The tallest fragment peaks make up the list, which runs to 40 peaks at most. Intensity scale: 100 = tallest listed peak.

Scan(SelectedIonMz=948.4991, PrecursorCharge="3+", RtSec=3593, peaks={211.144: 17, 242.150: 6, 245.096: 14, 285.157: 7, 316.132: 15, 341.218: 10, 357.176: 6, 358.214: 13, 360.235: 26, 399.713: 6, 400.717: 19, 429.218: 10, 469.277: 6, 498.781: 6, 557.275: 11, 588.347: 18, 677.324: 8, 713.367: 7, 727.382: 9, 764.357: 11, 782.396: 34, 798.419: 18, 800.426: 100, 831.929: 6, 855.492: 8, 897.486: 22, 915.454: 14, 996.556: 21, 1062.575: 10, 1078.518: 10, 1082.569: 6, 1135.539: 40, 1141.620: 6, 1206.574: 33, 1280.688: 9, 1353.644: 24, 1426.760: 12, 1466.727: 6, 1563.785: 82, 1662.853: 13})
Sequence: GNLPM(ox)ALQGLAVVPLFAGYDPDLDKGR (99%)
Modifications: oxidation on M5 | Calculated mass: 2842.4688 Da | Error: +2.4 ppm | Bonds covered: 14 of 26 | Species: Frankia alni | Neutral mass: 2842.475 Da
Fragment matches: 800.426 is y7 | 1563.785 is y14 | 1135.539 is y10 | 782.396 is y14^2+ | 1206.574 is y11 | 360.235 is y3 | 1353.644 is y12 | 400.717 is y7^2+ | 588.347 is y5 | 211.144 is int(LP) | 316.132 is int(PM(ox)A) | 915.454 is y8 | 245.096 is int(PM(ox)) | 358.214 is int(PLF) | 1662.853 is y15 | 557.275 is int(PM(ox)ALQ) | 1078.518 is y9 | 429.218 is int(LPM(ox)A) | 341.218 is int(GLAV) | 677.324 is y12^2+ | 713.367 is b7 | 285.157 is b3 | 1082.569 is b11 | 1466.727 is y13 | 242.150 is int(LQ) | 831.929 is y15^2+

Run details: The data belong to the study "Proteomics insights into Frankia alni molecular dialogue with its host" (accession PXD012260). The sample is from Frankia alni ACN14a. The sample: strain: ACN14a. Enzyme: trypsin. Instrument: Q Exactive.